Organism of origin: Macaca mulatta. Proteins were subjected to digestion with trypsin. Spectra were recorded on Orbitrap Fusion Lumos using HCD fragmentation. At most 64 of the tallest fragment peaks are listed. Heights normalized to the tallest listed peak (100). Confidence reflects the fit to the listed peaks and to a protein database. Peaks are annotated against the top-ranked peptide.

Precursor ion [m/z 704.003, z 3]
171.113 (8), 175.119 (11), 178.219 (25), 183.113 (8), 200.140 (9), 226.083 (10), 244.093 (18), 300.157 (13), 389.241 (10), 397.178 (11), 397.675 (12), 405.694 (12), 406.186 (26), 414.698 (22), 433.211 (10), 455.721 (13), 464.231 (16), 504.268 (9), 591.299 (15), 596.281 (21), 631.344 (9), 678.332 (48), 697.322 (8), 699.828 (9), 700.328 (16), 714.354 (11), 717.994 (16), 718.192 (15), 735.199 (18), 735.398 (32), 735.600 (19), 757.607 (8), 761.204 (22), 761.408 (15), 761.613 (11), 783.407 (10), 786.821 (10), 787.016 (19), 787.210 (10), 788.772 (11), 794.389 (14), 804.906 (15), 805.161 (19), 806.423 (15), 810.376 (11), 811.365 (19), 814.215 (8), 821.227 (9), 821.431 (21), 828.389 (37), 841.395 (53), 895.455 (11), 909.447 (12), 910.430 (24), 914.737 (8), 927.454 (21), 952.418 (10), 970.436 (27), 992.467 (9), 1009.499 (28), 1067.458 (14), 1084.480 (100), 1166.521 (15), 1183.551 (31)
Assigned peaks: y3 (389.24), y4 (504.27), y5 (591.30), y6 (678.33), y7 (841.40), y8 (970.44), y9 (1084.48), y10 (1183.55), b7 (828.39), b7^2+ (414.70), b8 (927.45), b8^2+ (464.23), y8-H2O (952.42), y9-NH3 (1067.46), y10-NH3 (1166.52), b6-NH3 (697.32), b7-H2O (810.38), b7-NH3 (811.37), b7-H2O^2+ (405.69), b7-NH3^2+ (406.19), b8-H2O (909.45), b8-NH3 (910.43), b8-NH3^2+ (455.72), b9-NH3 (1009.50), a2 (200.14), NE-H2O internal (226.08), NE internal (244.09)
Sequences that fit:
#1 QVKDNENVVNEYSSDLEK 99%
Modified residues: none
Elemental formula: C88H140N24O36
Theoretical neutral mass: 2108.9862 Da
Explained intensity: 55%
Measured neutral mass: 2108.987 Da
Residues whose order the peaks leave open: Q1-N7, L16-K18